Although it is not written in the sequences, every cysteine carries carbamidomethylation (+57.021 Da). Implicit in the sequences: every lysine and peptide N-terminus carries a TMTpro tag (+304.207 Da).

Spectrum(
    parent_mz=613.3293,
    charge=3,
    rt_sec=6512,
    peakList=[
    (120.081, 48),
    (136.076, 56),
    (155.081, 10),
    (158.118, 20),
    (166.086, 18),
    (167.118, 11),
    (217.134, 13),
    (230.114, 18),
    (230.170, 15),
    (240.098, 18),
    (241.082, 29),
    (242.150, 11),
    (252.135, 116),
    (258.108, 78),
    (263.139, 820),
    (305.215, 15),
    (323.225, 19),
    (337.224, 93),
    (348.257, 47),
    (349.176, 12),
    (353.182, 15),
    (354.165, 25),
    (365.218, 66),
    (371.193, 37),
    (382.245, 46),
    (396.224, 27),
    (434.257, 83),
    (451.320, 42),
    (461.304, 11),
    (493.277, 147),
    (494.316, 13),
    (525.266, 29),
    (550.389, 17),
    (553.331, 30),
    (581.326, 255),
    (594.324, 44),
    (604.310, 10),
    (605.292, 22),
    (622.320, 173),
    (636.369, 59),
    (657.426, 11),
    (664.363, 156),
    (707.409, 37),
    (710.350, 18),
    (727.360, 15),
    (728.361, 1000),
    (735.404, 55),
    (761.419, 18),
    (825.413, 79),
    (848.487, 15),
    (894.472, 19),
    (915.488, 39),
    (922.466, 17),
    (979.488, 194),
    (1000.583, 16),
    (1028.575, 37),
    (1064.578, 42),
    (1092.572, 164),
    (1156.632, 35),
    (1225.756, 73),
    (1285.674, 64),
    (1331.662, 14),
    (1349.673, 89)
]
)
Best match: EFM[Oxidation]PPGLQELIPF
Confidence: 99%
Precursor mass error: +0.2 ppm | Explained intensity: 83% | Bond coverage: 10 of 12 | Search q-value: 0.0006 | Organism: Rattus norvegicus | Precursor neutral mass: 1836.966 Da | Cleavage: one end was not made by the enzyme
Explained peaks: {"y1": 166.086, "y2": 263.139, "b1": 434.257, "b2": 581.326, "b3": 728.361, "b4": 825.413, "b5": 922.466, "b6": 979.488, "b7": 1092.572, "b9": 1349.673, "b3-CH4SO": 664.363, "b3-H2O": 710.350, "b4-CH4SO": 761.419, "b6-CH4SO": 915.488, "b7-CH4SO": 1028.575, "b8-CH4SO": 1156.632, "b9-CH4SO": 1285.674, "b9-H2O": 1331.662, "a2": 553.331, "a5": 894.472, "a7": 1064.578, "internal PG": 155.081, "internal QE-CO": 230.114, "internal QE-H2O": 240.098, "internal LQ": 242.150, "internal PPG": 252.135, "internal QE": 258.108, "internal LQE-H2O": 353.182, "internal PPGL": 365.218, "internal LQE": 371.193, "internal PGLQ": 396.224, "internal PPGLQ": 493.277, "internal PGLQE": 525.266, "internal PPGLQE": 622.320, "imm(F)": 120.081, "whole tag": 305.215}

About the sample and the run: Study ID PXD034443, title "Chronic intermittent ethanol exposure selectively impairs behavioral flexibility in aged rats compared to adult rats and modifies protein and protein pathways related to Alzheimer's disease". In terms of species, the sample is from Rattus norvegicus. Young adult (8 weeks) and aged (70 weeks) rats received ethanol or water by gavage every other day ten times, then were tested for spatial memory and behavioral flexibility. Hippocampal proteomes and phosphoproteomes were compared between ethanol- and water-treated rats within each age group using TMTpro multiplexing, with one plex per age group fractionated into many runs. Sample details: material: hippocampus; time: young adult (8 weeks old at start); tmt mix: ethanol gavage and water gavage rats; fraction: 5. Peptides were produced with trypsin as the protease. The data come from Q Exactive HF.